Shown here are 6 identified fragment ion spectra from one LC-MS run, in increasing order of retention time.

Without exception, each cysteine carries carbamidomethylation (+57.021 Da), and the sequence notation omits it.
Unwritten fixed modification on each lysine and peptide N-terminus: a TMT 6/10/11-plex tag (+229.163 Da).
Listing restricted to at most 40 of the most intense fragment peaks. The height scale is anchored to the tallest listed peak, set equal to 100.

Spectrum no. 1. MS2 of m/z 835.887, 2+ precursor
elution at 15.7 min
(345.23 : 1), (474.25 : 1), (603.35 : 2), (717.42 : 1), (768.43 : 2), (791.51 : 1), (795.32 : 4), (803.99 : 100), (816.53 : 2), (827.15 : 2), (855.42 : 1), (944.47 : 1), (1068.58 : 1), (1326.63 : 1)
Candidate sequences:
1. DEENVGAM[Oxidation]NQYR - fairly confident
Annotation:
| m/z | ion |
|---|---|
| 345.23 | b1 |
| 474.25 | b2 |
| 603.35 | b3 |
| 717.42 | b4 |
| 816.53 | b5 |
| 827.15 | precursor-H2O 2+ |
| 944.47 | b7 |
| 1068.58 | y9 |
| 1326.63 | y11 |

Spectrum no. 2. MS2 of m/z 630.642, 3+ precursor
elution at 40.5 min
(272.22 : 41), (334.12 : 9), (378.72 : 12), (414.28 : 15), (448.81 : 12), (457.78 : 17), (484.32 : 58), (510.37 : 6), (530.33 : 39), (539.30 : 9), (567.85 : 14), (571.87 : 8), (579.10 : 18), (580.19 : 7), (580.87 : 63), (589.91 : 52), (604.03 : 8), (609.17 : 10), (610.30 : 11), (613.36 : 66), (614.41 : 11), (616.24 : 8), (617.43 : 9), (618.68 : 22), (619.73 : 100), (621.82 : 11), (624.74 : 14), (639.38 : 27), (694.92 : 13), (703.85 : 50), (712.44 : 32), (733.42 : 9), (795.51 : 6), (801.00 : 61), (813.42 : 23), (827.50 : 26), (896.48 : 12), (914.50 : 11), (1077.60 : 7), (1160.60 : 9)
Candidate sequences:
1. DPDQAASYTVEPDPR - confident
Annotation:
| m/z | ion |
|---|---|
| 272.22 | y2 |
| 378.72 | b5 2+ |
| 414.28 | a2 |
| 448.81 | b7-H2O 2+ |
| 457.78 | b7 2+ |
| 484.32 | y4 |
| 530.33 | b8-H2O 2+ |
| 539.30 | b3-H2O or b8 2+ |
| 567.85 | y10 2+ |
| 580.87 | b9-H2O 2+ |
| 589.91 | b9 2+ |
| 613.36 | y5 |
| 614.41 | y5 isotope |
| 624.74 | precursor-H2O 3+ |
| 639.38 | b10 2+ |
| 694.92 | b11-H2O 2+ |
| 703.85 | b11 2+ |
| 712.44 | y6 |
| 795.51 | y7-H2O |
| 801.00 | b13-H2O 2+ |
| 813.42 | y7 |
| 827.50 | b6 |
| 896.48 | b7-H2O |
| 914.50 | b7 |
| 1077.60 | b8 |
| 1160.60 | b9-H2O |

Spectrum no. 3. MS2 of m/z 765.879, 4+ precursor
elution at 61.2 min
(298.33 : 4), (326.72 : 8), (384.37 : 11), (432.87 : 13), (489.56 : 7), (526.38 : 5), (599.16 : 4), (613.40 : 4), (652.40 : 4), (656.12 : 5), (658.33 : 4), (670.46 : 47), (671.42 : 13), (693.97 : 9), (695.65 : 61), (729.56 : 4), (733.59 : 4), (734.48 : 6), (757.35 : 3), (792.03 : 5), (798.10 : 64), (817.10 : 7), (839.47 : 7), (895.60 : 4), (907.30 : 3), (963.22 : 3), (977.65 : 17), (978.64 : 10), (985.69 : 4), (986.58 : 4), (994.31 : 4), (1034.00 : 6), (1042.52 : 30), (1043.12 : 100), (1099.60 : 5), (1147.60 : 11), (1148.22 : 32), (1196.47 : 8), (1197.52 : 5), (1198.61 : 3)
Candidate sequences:
1. APQSGPPLPSSGNEQHSSASIFEHVDR - fairly confident
Annotation:
| m/z | ion |
|---|---|
| 384.37 | b6 2+ |
| 432.87 | b7 2+ |
| 613.40 | b4 |
| 652.40 | b5-H2O |
| 670.46 | b5 |
| 671.42 | b5 isotope |
| 695.65 | y19 3+ |
| 798.10 | y22 3+ |
| 977.65 | b8 |
| 978.64 | b8 isotope |
| 994.31 | y18 2+ |
| 1042.52 | y19 2+ |
| 1147.60 | y21 2+ |
| 1196.47 | y22 2+ |

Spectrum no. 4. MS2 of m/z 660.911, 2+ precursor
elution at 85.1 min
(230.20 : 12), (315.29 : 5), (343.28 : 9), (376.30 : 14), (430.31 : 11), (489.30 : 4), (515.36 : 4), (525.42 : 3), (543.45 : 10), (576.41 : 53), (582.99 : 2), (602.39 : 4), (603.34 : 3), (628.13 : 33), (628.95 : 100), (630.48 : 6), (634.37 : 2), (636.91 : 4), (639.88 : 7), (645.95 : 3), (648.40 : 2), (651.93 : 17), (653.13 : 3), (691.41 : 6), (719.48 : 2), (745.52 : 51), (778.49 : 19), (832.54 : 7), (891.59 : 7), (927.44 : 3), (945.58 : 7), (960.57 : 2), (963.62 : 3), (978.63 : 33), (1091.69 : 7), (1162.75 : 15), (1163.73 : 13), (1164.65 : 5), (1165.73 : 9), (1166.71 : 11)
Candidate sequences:
1. ISISDSIK - confident
Annotation:
| m/z | ion |
|---|---|
| 315.29 | a1 |
| 343.28 | b1 |
| 376.30 | y1 |
| 430.31 | b2 |
| 489.30 | y2 |
| 515.36 | a3 |
| 525.42 | b3-H2O |
| 543.45 | b3 |
| 576.41 | y3 |
| 602.39 | a4 |
| 630.48 | b4 |
| 651.93 | precursor-H2O 2+ |
| 691.41 | y4 |
| 745.52 | b5 |
| 778.49 | y5 |
| 832.54 | b6 |
| 891.59 | y6 |
| 927.44 | b7-H2O |
| 945.58 | b7 |
| 960.57 | y7-H2O |
| 978.63 | y7 |

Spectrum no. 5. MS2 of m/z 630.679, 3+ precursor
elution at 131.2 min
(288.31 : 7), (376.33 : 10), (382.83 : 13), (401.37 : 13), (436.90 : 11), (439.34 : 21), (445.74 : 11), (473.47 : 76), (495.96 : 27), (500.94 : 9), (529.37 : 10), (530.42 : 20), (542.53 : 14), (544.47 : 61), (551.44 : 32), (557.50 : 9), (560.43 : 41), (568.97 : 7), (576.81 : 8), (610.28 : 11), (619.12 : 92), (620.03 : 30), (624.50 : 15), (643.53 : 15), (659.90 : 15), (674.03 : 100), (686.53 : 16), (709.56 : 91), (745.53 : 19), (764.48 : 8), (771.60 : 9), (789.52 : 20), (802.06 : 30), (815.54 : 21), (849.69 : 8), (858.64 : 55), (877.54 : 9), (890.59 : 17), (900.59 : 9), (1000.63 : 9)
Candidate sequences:
1. TILEEGQTCVELIR - fairly confident
Annotation:
| m/z | ion |
|---|---|
| 288.31 | y2 |
| 401.37 | y3 |
| 436.90 | y7-H2O 2+ or b6 2+ |
| 445.74 | y7 2+ |
| 500.94 | b7 2+ or y8-H2O 2+ |
| 529.37 | y9-H2O 2+ or a3 |
| 530.42 | y4 |
| 542.53 | b8-H2O 2+ |
| 551.44 | b8 2+ |
| 557.50 | b3 |
| 686.53 | b4 |
| 745.53 | b11 2+ |
| 771.60 | y13-H2O 2+ or y6-H2O |
| 789.52 | y6 |
| 802.06 | b12 2+ |
| 815.54 | b5 |
| 849.69 | b13-H2O 2+ |
| 858.64 | b13 2+ |
| 890.59 | y7 |
| 1000.63 | b7 |

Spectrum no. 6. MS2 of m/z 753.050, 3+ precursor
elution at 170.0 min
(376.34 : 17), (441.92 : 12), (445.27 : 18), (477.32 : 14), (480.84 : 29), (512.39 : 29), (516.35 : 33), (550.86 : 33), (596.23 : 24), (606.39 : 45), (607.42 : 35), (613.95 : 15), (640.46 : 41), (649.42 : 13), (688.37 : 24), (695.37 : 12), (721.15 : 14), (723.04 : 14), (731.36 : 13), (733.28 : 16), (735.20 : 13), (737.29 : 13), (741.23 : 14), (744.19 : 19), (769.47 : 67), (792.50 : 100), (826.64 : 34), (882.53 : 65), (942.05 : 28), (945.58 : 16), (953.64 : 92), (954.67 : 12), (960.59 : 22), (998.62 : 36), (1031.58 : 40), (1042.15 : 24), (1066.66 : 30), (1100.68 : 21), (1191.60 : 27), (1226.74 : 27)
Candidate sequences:
1. NFDWPAACIALEQHLSR - confident
Annotation:
| m/z | ion |
|---|---|
| 441.92 | y7 2+ |
| 445.27 | b5 2+ |
| 477.32 | y8 2+ |
| 480.84 | b6 2+ |
| 512.39 | y4 |
| 516.35 | b7 2+ |
| 596.23 | b8 2+ |
| 606.39 | b3 |
| 613.95 | y10 2+ |
| 640.46 | y5 |
| 649.42 | y11 2+ |
| 688.37 | b10 2+ |
| 733.28 | y13 2+ |
| 769.47 | y6 |
| 792.50 | b4 |
| 826.64 | y14 2+ |
| 882.53 | y7 |
| 942.05 | b14 2+ |
| 953.64 | y8 |
| 954.67 | y8 isotope |
| 960.59 | b6 |
| 998.62 | b15 2+ |
| 1031.58 | b7 |
| 1042.15 | b16 2+ |
| 1066.66 | y9 |
| 1191.60 | b8 |
| 1226.74 | y10 |

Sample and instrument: The analysed material came from Homo sapiens. Recorded for this sample: run type: fraction series; strain: Jurkat; material: cells; health: T-cell acute lymphoblastic leukemia cell line; time: 4 hours; tmt channels: vehicle (DMSO) x3, ALV1 1 µM, ALV2 1 µM; fraction: 11. The protein sample was treated with trypsin for digestion. Acquisition: CID on Orbitrap Fusion Lumos. Fragment tolerance: 0.5 m/z.